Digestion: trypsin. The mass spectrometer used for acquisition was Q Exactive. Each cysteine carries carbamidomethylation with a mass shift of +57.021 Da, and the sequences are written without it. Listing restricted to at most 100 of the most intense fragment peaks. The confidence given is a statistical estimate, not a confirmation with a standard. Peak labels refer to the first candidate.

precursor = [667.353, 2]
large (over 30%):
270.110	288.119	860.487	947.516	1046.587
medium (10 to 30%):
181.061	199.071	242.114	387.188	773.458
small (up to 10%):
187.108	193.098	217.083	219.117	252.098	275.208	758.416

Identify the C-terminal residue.
K, that is, lysine.

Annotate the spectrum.
275.208 y2 +KK; 773.458 y7; 860.487 y8 +S; 947.516 y9 +S; 1046.587 y10 +V; 217.083 b2 +(ac)-SS; 288.119 b3 +A; 387.188 b4 +V; 199.071 b2-H2O; 270.110 b3-H2O; 187.108 internal VS

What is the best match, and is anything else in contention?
{"(ac)-SSAVSSGQAEIKK": "99%"}

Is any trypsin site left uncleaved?
The missed-cleavage count is 1, with no cut after K12.

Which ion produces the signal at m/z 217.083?
m/z 217.083 represents b2, namely the first 2 residues (SS), charge 1+.

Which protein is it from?
Nitrate/nitrite transporter (NRT2, B5YNF5, Thalassiosira pseudonana), residues 2 to 14.

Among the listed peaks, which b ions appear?
b2, b3 and b4.